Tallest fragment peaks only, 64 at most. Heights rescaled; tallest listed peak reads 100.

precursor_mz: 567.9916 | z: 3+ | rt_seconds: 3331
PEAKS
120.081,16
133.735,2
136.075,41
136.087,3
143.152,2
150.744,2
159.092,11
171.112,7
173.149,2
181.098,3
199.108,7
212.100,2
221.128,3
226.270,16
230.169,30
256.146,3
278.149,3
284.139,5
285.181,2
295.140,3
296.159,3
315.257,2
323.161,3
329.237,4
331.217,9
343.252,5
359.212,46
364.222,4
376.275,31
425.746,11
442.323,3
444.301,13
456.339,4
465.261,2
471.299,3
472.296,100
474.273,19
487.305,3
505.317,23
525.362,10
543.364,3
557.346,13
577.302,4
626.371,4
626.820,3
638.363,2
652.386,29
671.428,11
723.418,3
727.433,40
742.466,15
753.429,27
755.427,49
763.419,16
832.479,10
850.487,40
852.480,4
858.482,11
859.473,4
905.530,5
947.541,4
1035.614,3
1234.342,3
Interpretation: (+229.16)-ELPWPPTFEK(+229.16)
Posterior probability: 0.99
Modified residues: a TMT 6/10/11-plex tag on the N-terminus and a TMT 6/10/11-plex tag on K10; Chemical formula: C77[13C]8H126N14[15N]2O20; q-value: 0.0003; From protein: Dipeptidyl peptidase 3 (DPP3, Q9NY33); Protein positions: 356-365; Species: Homo sapiens; Order not shown by the fragments: P3-W4
Peak labels:
120.081: Imm-F
159.092: Imm-W
171.112: internal-PT-CO
181.098: internal-PT-H2O
199.108: internal-PT
230.169: whole tag
256.146: internal-PW-CO
278.149: internal-PPT-H2O
284.139: internal-PW
296.159: internal-PPT
331.217: a1
359.212: b1
376.275: y1
425.746: y5^2+
444.301: a2
472.296: b2
474.273: y6^2+
487.305: y2-H2O
505.317: y2
652.386: y3
727.433: a4
753.429: y4
755.427: b4
832.479: y5-H2O
850.487: y5
852.480: b5
947.541: y6

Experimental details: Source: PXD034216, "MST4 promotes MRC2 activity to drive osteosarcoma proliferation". Sample species: Homo sapiens. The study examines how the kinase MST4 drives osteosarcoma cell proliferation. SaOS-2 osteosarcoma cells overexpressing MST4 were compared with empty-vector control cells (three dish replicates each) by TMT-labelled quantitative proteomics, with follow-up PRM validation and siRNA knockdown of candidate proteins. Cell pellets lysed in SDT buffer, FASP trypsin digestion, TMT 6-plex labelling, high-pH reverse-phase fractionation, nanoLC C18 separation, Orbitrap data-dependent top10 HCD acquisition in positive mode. The sample: strain: SaOS-2; material: osteosarcoma cells; tmt mix: MST4 overexpression and empty vector control, three replicates each. The peptides come from proteins digested with trypsin. Instrument = Orbitrap Fusion; fragmentation = HCD.